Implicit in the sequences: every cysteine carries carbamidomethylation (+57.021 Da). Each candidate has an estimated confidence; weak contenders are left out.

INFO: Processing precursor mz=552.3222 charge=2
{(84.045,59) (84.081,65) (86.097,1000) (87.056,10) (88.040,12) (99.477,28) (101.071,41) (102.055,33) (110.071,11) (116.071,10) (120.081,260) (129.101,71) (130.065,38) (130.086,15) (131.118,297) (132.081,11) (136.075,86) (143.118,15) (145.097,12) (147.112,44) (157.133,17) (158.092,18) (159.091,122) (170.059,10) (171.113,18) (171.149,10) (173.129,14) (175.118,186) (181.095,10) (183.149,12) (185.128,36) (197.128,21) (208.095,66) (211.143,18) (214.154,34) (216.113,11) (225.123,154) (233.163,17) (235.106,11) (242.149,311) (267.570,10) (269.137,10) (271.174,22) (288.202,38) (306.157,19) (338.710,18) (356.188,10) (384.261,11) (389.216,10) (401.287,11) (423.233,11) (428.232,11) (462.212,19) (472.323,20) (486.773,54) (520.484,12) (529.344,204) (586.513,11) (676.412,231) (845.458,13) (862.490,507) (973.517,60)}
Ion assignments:
- y1, 175.12
- y2, 288.20
- y3, 401.29
- y4, 472.32
- y5, 529.34
- y6, 676.41
- y6(2+), 338.71
- y7, 862.49
- b2, 242.15
- b3, 428.23
- y1-NH3, 158.09
- y2-NH3, 271.17
- y3-NH3, 384.26
- y7-NH3, 845.46
- y7-NH3(2+), 423.23
- y8-NH3, 973.52
- b2-NH3, 225.12
- a2, 214.15
- internal-AL-CO, 157.13
- internal-AL, 185.13
- internal-FGAL, 389.22
- internal-QWF, 462.21
- imm. Q-NH3, 84.05
- imm. L/I, 86.10
- imm. Q, 101.07
- imm. F, 120.08
- imm. W, 159.09
Sequence: LQWFGALLR
Estimated confidence: almost certain, 99%
PTMs: none
Chemical formula: C54H82N14O11
Calculated monoisotopic mass: 1102.6287 Da
Error: +1.0 ppm
Matched intensity: 76%
Cleavages seen: 7 of 8
Source protein: ABC transmembrane type-1 domain-containing protein (PTTT1_LOCUS41028, A0A8J9TUR2)
Order not shown by the fragments: L1-Q2

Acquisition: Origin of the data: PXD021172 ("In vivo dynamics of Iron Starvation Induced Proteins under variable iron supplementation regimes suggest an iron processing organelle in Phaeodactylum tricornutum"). The sample was sourced from Phaeodactylum tricornutum. Recorded for this sample: material: cells. Cleavage enzyme: trypsin. Data acquired on Q Exactive Plus.